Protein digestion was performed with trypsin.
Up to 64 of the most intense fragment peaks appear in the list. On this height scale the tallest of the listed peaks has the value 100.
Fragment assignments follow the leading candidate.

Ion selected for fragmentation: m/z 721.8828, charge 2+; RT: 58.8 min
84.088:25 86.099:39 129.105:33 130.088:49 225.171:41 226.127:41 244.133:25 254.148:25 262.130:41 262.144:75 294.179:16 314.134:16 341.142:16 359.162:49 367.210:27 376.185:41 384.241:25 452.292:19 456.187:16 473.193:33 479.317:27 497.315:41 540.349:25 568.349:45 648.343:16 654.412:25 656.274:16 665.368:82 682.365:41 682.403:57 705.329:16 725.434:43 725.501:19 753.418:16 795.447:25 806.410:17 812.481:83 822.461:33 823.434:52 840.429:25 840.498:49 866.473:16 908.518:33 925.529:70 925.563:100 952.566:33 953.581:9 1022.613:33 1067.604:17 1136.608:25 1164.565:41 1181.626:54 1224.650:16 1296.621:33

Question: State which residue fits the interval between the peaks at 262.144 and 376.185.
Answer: Between the peaks lies a gap of 114.041, matching asparagine (N), for which the residue mass is 114.043.

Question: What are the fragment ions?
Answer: 262.14 (y2), 376.19 (y3), 384.24 (b3), 497.32 (b4), 568.35 (b5), 682.40 (b6), 1067.60 (b10), 1181.63 (b11), 130.09 (y1-NH3), 244.13 (y2-H2O), 359.16 (y3-NH3), 473.19 (y4-NH3), 367.21 (b3-NH3), 479.32 (b4-H2O), 665.37 (b6-NH3), 822.46 (b8-H2O), 823.43 (b8-NH3), 654.41 (a6), 86.10 (immonium L/I)

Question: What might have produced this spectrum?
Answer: RLNIANASLNNDK [almost certain, 99%]

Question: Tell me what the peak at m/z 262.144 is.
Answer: That's y2 at m/z 262.144, in other words the last 2 residues (DK), charge 1+.

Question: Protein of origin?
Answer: Autotransporter domain-containing protein (BCM300_00631, A0A238GV03, Helicobacter pylori), residues 1017 to 1029; it is shared, with other genes numbering 4.